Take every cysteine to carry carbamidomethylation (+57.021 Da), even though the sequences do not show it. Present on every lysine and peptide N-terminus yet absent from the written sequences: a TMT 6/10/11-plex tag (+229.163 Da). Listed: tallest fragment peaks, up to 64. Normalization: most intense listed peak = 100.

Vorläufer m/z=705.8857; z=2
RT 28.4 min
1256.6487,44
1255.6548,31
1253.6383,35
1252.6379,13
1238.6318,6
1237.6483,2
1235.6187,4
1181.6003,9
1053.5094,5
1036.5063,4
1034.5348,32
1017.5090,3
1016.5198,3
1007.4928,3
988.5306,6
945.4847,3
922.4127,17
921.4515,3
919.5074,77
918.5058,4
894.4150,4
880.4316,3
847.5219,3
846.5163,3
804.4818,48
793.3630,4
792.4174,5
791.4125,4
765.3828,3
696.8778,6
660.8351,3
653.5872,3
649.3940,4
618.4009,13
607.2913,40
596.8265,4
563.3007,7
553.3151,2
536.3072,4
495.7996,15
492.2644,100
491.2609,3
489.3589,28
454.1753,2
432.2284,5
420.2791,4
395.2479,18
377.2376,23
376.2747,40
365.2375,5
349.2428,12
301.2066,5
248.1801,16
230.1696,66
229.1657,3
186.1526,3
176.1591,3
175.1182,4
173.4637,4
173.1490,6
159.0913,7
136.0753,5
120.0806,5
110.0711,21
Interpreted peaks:
  376.2747 y1 +K
  489.3589 y2 +L
  618.4009 y3 +E
  804.4818 y4 +W
  919.5074 y5 +D
  1034.5348 y6 +N[+0.9840]
  377.2376 b1 +F
  492.2644 b2 +N[+0.9840]
  607.2913 b3 +D
  793.3630 b4 +W
  922.4127 b5 +E
  1016.5198 y6-H2O
  1017.5090 y6-NH3
  349.2428 a1
  894.4150 a5
  696.8778 precursor-H2O²⁺
  120.0806 immonium F
  159.0913 immonium W
  230.1696 tag ion
Shortlist:
  FN[+0.9840]DWELK (confident, 99%)
Formula: C61[13C]8H101N11[15N]2O18
Theoretical neutral mass: 1409.7597 Da
Mass error: -2.0 ppm
Explained intensity: 61%
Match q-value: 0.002
Protein: proline--tRNA ligase (CTHT_0036140, G0S7A3)
Protein positions: 380-386
Species: Chaetomium thermophilum
Measured neutral mass: 1409.757 Da
Stretches of unproven order: none

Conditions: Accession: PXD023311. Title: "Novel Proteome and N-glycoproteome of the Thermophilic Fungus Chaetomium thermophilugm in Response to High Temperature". The sample comes from Thermochaetoides thermophila. Conditions of this sample: strain: CGMCC 3.17990; material: mycelium; medium: CCM medium; time: 3 days growth; temperature: 30, 50 and 55 °C mixed in one TMT set; fraction: 13. Protein cleavage by trypsin. Measured on Q Exactive Plus (HCD).